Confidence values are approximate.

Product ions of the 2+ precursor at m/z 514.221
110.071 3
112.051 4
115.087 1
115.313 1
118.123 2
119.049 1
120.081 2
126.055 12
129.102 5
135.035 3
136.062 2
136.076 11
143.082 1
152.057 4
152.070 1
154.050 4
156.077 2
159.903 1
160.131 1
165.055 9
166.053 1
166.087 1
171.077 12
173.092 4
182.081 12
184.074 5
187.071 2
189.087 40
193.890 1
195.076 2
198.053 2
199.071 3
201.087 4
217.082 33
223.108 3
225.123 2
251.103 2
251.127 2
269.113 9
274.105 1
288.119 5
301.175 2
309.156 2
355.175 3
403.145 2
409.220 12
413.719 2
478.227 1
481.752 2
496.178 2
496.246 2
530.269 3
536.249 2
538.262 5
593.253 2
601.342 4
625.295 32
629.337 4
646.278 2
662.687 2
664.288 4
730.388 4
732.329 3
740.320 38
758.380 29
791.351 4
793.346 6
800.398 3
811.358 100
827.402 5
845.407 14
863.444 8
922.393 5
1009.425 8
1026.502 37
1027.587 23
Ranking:
1. SEADSESRF, 0.99
Elemental formula: C41H62N12O19; Share of listed intensity explained: 50%; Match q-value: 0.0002; Protein match: Mechanosensitive cation channel TMEM63A (TMEM63A, O94886); Protein positions: 85-93; Species: Homo sapiens; Neutral mass: 1026.427 Da
Fragment ions:
mz,ion
120.081,immonium F
166.087,y1
173.092,EA-CO internal
187.071,AD internal
189.087,a2
199.071,b2-H2O
201.087,EA internal
217.082,b2
274.105,ADS internal
288.119,b3
403.145,b4
409.220,y3
538.262,y4
625.295,y5
740.320,y6
793.346,y7-H2O
811.358,y7
922.393,y8-H2O

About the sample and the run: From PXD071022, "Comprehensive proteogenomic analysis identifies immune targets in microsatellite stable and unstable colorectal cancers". The specimen is from Homo sapiens. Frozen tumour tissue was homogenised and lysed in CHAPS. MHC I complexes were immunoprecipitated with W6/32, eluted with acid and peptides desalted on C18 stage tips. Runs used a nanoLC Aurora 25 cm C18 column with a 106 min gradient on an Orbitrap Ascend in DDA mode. The sample: material: primary tumor tissue (sigmoid colon); clinical group: colon adenocarcinoma; extract: HLA class I peptides (W6/32 immunoprecipitation). The samples were not digested with a protease. MS/MS acquired on Orbitrap Ascend.